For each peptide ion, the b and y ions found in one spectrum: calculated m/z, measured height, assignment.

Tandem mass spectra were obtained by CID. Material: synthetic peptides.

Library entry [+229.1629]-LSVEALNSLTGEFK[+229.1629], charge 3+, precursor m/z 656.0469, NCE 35
peak_mz: 343.254, intensity: 30, ann: b1
peak_mz: 376.276, intensity: 761, ann: y1
peak_mz: 405.732, intensity: 60, ann: y5++
peak_mz: 430.286, intensity: 15, ann: b2
peak_mz: 462.274, intensity: 30, ann: y6++
peak_mz: 505.790, intensity: 45, ann: y7++
peak_mz: 523.344, intensity: 1000, ann: y2
peak_mz: 529.355, intensity: 30, ann: b3
peak_mz: 562.811, intensity: 30, ann: y8++
peak_mz: 619.353, intensity: 30, ann: y9++
peak_mz: 658.397, intensity: 15, ann: b4
peak_mz: 709.408, intensity: 627, ann: y4
peak_mz: 729.434, intensity: 134, ann: b5
peak_mz: 810.456, intensity: 478, ann: y5
peak_mz: 812.443, intensity: 45, ann: y13++
peak_mz: 842.518, intensity: 179, ann: b6
peak_mz: 923.540, intensity: 30, ann: y6
peak_mz: 956.561, intensity: 134, ann: b7
peak_mz: 1043.593, intensity: 75, ann: b8
peak_mz: 1156.677, intensity: 134, ann: b9
peak_mz: 1257.725, intensity: 15, ann: b10

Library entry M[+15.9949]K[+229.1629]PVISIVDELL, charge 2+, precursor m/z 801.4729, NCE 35
peak_mz: 245.186, intensity: 12, ann: y2
peak_mz: 489.255, intensity: 23, ann: y4
peak_mz: 505.301, intensity: 105, ann: b2
peak_mz: 507.815, intensity: 47, ann: b7++
peak_mz: 557.349, intensity: 314, ann: b8++
peak_mz: 588.324, intensity: 23, ann: y5
peak_mz: 602.353, intensity: 12, ann: b3
peak_mz: 614.862, intensity: 140, ann: b9++
peak_mz: 679.384, intensity: 837, ann: b10++
peak_mz: 701.422, intensity: 47, ann: b4
peak_mz: 727.955, intensity: 140, ann: y11++
peak_mz: 735.926, intensity: 1000, ann: b11++
peak_mz: 788.440, intensity: 35, ann: y7
peak_mz: 814.506, intensity: 81, ann: b5
peak_mz: 901.524, intensity: 47, ann: y8
peak_mz: 1014.622, intensity: 93, ann: b7
peak_mz: 1097.645, intensity: 70, ann: y10
peak_mz: 1113.690, intensity: 105, ann: b8
peak_mz: 1228.717, intensity: 35, ann: b9
peak_mz: 1357.760, intensity: 12, ann: b10

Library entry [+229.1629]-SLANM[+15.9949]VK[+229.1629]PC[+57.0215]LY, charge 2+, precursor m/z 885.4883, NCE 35
peak_mz: 430.286, intensity: 250, ann: b2
peak_mz: 501.323, intensity: 125, ann: b3
peak_mz: 552.249, intensity: 250, ann: y4
peak_mz: 578.309, intensity: 500, ann: y7++
peak_mz: 609.868, intensity: 875, ann: b7++
peak_mz: 615.366, intensity: 125, ann: b4
peak_mz: 727.391, intensity: 250, ann: y10++
peak_mz: 738.409, intensity: 375, ann: b9++
peak_mz: 762.402, intensity: 500, ann: b5
peak_mz: 794.951, intensity: 1000, ann: b10++
peak_mz: 861.470, intensity: 375, ann: b6
peak_mz: 909.507, intensity: 250, ann: y5
peak_mz: 1008.575, intensity: 125, ann: y6
peak_mz: 1155.610, intensity: 250, ann: y7
peak_mz: 1218.728, intensity: 625, ann: b7
peak_mz: 1269.653, intensity: 125, ann: y8
peak_mz: 1340.690, intensity: 125, ann: y9

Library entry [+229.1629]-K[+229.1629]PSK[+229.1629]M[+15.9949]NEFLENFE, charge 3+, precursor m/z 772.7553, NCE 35
peak_mz: 294.218, intensity: 105, ann: b1++
peak_mz: 295.129, intensity: 105, ann: y2
peak_mz: 564.889, intensity: 53, ann: b4++
peak_mz: 587.428, intensity: 263, ann: b1
peak_mz: 638.407, intensity: 53, ann: b5++
peak_mz: 651.298, intensity: 53, ann: y5
peak_mz: 684.481, intensity: 105, ann: b2
peak_mz: 695.428, intensity: 53, ann: b6++
peak_mz: 759.950, intensity: 158, ann: b7++
peak_mz: 833.484, intensity: 369, ann: b8++
peak_mz: 865.419, intensity: 158, ann: y12++
peak_mz: 890.026, intensity: 474, ann: b9++
peak_mz: 954.547, intensity: 684, ann: b10++
peak_mz: 1011.568, intensity: 1000, ann: b11++
peak_mz: 1085.103, intensity: 53, ann: b12++
peak_mz: 1389.849, intensity: 53, ann: b6

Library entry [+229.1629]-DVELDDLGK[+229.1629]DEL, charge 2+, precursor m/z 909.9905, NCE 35
peak_mz: 345.197, intensity: 82, ann: b1
peak_mz: 444.266, intensity: 41, ann: b2
peak_mz: 573.308, intensity: 143, ann: b3
peak_mz: 623.840, intensity: 224, ann: y9++
peak_mz: 686.392, intensity: 61, ann: b4
peak_mz: 688.361, intensity: 61, ann: y10++
peak_mz: 722.408, intensity: 122, ann: b9++
peak_mz: 733.429, intensity: 82, ann: y4
peak_mz: 737.896, intensity: 41, ann: y11++
peak_mz: 779.922, intensity: 510, ann: b10++
peak_mz: 790.451, intensity: 143, ann: y5
peak_mz: 801.419, intensity: 449, ann: b5
peak_mz: 844.443, intensity: 1000, ann: b11++
peak_mz: 903.535, intensity: 163, ann: y6
peak_mz: 916.446, intensity: 184, ann: b6
peak_mz: 1018.562, intensity: 224, ann: y7
peak_mz: 1029.530, intensity: 41, ann: b7
peak_mz: 1133.589, intensity: 61, ann: y8
peak_mz: 1246.673, intensity: 82, ann: y9
peak_mz: 1375.715, intensity: 41, ann: y10
peak_mz: 1474.784, intensity: 41, ann: y11

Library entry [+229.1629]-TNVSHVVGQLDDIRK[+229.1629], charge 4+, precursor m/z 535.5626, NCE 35
peak_mz: 323.234, intensity: 990, ann: y3++
peak_mz: 376.276, intensity: 150, ann: y1
peak_mz: 380.748, intensity: 120, ann: y4++
peak_mz: 384.714, intensity: 470, ann: b5++
peak_mz: 424.921, intensity: 10, ann: y9+++
peak_mz: 434.248, intensity: 360, ann: b6++
peak_mz: 445.261, intensity: 20, ann: b2
peak_mz: 483.782, intensity: 80, ann: b7++
peak_mz: 494.803, intensity: 20, ann: y6++
peak_mz: 503.630, intensity: 140, ann: y11+++
peak_mz: 512.293, intensity: 40, ann: b8++
peak_mz: 544.329, intensity: 50, ann: b3
peak_mz: 558.832, intensity: 40, ann: y7++
peak_mz: 576.322, intensity: 40, ann: b9++
peak_mz: 587.343, intensity: 260, ann: y8++
peak_mz: 603.678, intensity: 10, ann: y14+++
peak_mz: 631.361, intensity: 180, ann: b4
peak_mz: 632.864, intensity: 80, ann: b10++
peak_mz: 636.877, intensity: 1000, ann: y9++
peak_mz: 645.461, intensity: 10, ann: y3
peak_mz: 686.411, intensity: 390, ann: y10++
peak_mz: 690.378, intensity: 90, ann: b11++
peak_mz: 747.891, intensity: 660, ann: b12++
peak_mz: 754.941, intensity: 60, ann: y11++
peak_mz: 768.420, intensity: 60, ann: b5
peak_mz: 798.457, intensity: 10, ann: y12++
peak_mz: 867.489, intensity: 40, ann: b6
peak_mz: 966.557, intensity: 30, ann: b7

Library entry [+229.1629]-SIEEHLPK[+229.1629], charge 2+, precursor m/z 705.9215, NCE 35
peak_mz: 317.202, intensity: 50, ann: b1
peak_mz: 376.276, intensity: 100, ann: y1
peak_mz: 413.219, intensity: 10, ann: b5++
peak_mz: 430.286, intensity: 50, ann: b2
peak_mz: 473.328, intensity: 1000, ann: y2
peak_mz: 491.282, intensity: 10, ann: y6++
peak_mz: 547.824, intensity: 30, ann: y7++
peak_mz: 559.329, intensity: 170, ann: b3
peak_mz: 586.413, intensity: 160, ann: y3
peak_mz: 688.371, intensity: 260, ann: b4
peak_mz: 723.471, intensity: 110, ann: y4
peak_mz: 825.430, intensity: 400, ann: b5
peak_mz: 852.514, intensity: 90, ann: y5
peak_mz: 938.514, intensity: 560, ann: b6
peak_mz: 981.557, intensity: 70, ann: y6
peak_mz: 1035.567, intensity: 20, ann: b7
peak_mz: 1094.641, intensity: 30, ann: y7

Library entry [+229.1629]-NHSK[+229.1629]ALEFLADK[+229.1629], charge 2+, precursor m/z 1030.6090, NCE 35
peak_mz: 344.213, intensity: 10, ann: b1
peak_mz: 376.276, intensity: 730, ann: y1
peak_mz: 481.272, intensity: 70, ann: b2
peak_mz: 491.303, intensity: 80, ann: y2
peak_mz: 555.345, intensity: 20, ann: b6++
peak_mz: 562.340, intensity: 110, ann: y3
peak_mz: 568.304, intensity: 30, ann: b3
peak_mz: 619.867, intensity: 60, ann: b7++
peak_mz: 675.424, intensity: 110, ann: y4
peak_mz: 693.401, intensity: 70, ann: b8++
peak_mz: 746.961, intensity: 10, ann: y9++
peak_mz: 749.943, intensity: 50, ann: b9++
peak_mz: 785.461, intensity: 60, ann: b10++
peak_mz: 790.477, intensity: 160, ann: y10++
peak_mz: 822.492, intensity: 290, ann: y5
peak_mz: 842.975, intensity: 410, ann: b11++
peak_mz: 859.006, intensity: 150, ann: y11++
peak_mz: 925.562, intensity: 120, ann: b4
peak_mz: 951.535, intensity: 390, ann: y6
peak_mz: 996.599, intensity: 90, ann: b5
peak_mz: 1064.619, intensity: 100, ann: y7
peak_mz: 1109.683, intensity: 120, ann: b6
peak_mz: 1135.656, intensity: 180, ann: y8
peak_mz: 1238.726, intensity: 280, ann: b7
peak_mz: 1385.794, intensity: 100, ann: b8
peak_mz: 1492.914, intensity: 90, ann: y9
peak_mz: 1498.878, intensity: 190, ann: b9
peak_mz: 1569.915, intensity: 180, ann: b10
peak_mz: 1579.946, intensity: 90, ann: y10
peak_mz: 1684.942, intensity: 1000, ann: b11
peak_mz: 1717.005, intensity: 50, ann: y11

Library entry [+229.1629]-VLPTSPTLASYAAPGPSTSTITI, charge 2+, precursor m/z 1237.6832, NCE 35
peak_mz: 442.323, intensity: 10, ann: b2
peak_mz: 727.455, intensity: 10, ann: b5
peak_mz: 819.446, intensity: 20, ann: y8
peak_mz: 824.508, intensity: 10, ann: b6
peak_mz: 973.520, intensity: 1000, ann: y10
peak_mz: 1038.640, intensity: 40, ann: b8
peak_mz: 1044.557, intensity: 240, ann: y11
peak_mz: 1109.677, intensity: 50, ann: b9
peak_mz: 1115.594, intensity: 80, ann: y12
peak_mz: 1196.709, intensity: 30, ann: b10
peak_mz: 1278.658, intensity: 20, ann: y13
peak_mz: 1359.772, intensity: 90, ann: b11
peak_mz: 1365.690, intensity: 30, ann: y14
peak_mz: 1430.809, intensity: 240, ann: b12
peak_mz: 1436.727, intensity: 20, ann: y15
peak_mz: 1501.846, intensity: 990, ann: b13
peak_mz: 1655.921, intensity: 10, ann: b15

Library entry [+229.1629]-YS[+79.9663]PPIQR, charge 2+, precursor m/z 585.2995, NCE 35
peak_mz: 393.234, intensity: 20, ann: b1
peak_mz: 513.314, intensity: 10, ann: y4
peak_mz: 560.232, intensity: 170, ann: b2
peak_mz: 610.367, intensity: 1000, ann: y5
peak_mz: 867.422, intensity: 20, ann: b5
peak_mz: 995.480, intensity: 20, ann: b6

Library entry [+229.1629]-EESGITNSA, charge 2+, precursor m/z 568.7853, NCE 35
peak_mz: 177.087, intensity: 75, ann: y2
peak_mz: 291.130, intensity: 100, ann: y3
peak_mz: 359.213, intensity: 50, ann: b1
peak_mz: 392.178, intensity: 425, ann: y4
peak_mz: 488.255, intensity: 175, ann: b2
peak_mz: 505.262, intensity: 75, ann: y5
peak_mz: 562.283, intensity: 100, ann: y6
peak_mz: 575.287, intensity: 25, ann: b3
peak_mz: 632.309, intensity: 50, ann: b4
peak_mz: 649.315, intensity: 50, ann: y7
peak_mz: 745.393, intensity: 1000, ann: b5
peak_mz: 846.441, intensity: 375, ann: b6
peak_mz: 960.484, intensity: 350, ann: b7

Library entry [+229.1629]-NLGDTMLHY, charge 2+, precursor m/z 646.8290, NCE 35
peak_mz: 319.140, intensity: 250, ann: y2
peak_mz: 344.213, intensity: 20, ann: b1
peak_mz: 432.224, intensity: 30, ann: y3
peak_mz: 457.297, intensity: 10, ann: b2
peak_mz: 514.319, intensity: 20, ann: b3
peak_mz: 556.292, intensity: 710, ann: b8++
peak_mz: 563.265, intensity: 10, ann: y4
peak_mz: 629.346, intensity: 280, ann: b4
peak_mz: 664.312, intensity: 130, ann: y5
peak_mz: 730.393, intensity: 80, ann: b5
peak_mz: 836.361, intensity: 30, ann: y7
peak_mz: 861.434, intensity: 280, ann: b6
peak_mz: 949.445, intensity: 10, ann: y8
peak_mz: 974.518, intensity: 1000, ann: b7
peak_mz: 1111.577, intensity: 10, ann: b8

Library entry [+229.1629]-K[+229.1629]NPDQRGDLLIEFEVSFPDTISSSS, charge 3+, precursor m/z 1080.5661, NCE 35
peak_mz: 351.239, intensity: 12, ann: b2++
peak_mz: 457.279, intensity: 202, ann: b4++
peak_mz: 480.230, intensity: 12, ann: y5
peak_mz: 521.308, intensity: 12, ann: b5++
peak_mz: 581.278, intensity: 24, ann: y6
peak_mz: 587.428, intensity: 131, ann: b1
peak_mz: 599.359, intensity: 24, ann: b6++
peak_mz: 627.870, intensity: 12, ann: b7++
peak_mz: 685.383, intensity: 238, ann: b8++
peak_mz: 696.305, intensity: 24, ann: y7
peak_mz: 701.471, intensity: 60, ann: b2
peak_mz: 741.925, intensity: 95, ann: b9++
peak_mz: 793.357, intensity: 405, ann: y8
peak_mz: 798.524, intensity: 286, ann: b3
peak_mz: 855.009, intensity: 428, ann: b11++
peak_mz: 913.551, intensity: 322, ann: b4
peak_mz: 919.530, intensity: 464, ann: b12++
peak_mz: 940.426, intensity: 155, ann: y9
peak_mz: 993.065, intensity: 381, ann: b13++
peak_mz: 1027.458, intensity: 774, ann: y10
peak_mz: 1041.609, intensity: 60, ann: b5
peak_mz: 1057.586, intensity: 667, ann: b14++
peak_mz: 1107.120, intensity: 750, ann: b15++
peak_mz: 1126.526, intensity: 60, ann: y11
peak_mz: 1150.636, intensity: 536, ann: b16++
peak_mz: 1164.074, intensity: 36, ann: y21++
peak_mz: 1197.710, intensity: 24, ann: b6
peak_mz: 1224.170, intensity: 1000, ann: b17++
peak_mz: 1255.569, intensity: 36, ann: y12
peak_mz: 1270.114, intensity: 12, ann: y23++
peak_mz: 1272.697, intensity: 60, ann: b18++
peak_mz: 1330.210, intensity: 214, ann: b19++
peak_mz: 1369.759, intensity: 48, ann: b8
peak_mz: 1380.734, intensity: 155, ann: b20++
peak_mz: 1402.637, intensity: 36, ann: y13
peak_mz: 1437.276, intensity: 226, ann: b21++
peak_mz: 1480.792, intensity: 12, ann: b22++
peak_mz: 1482.843, intensity: 12, ann: b9
peak_mz: 1524.308, intensity: 24, ann: b23++
peak_mz: 1531.680, intensity: 24, ann: y14
peak_mz: 1644.764, intensity: 12, ann: y15
peak_mz: 1985.122, intensity: 12, ann: b13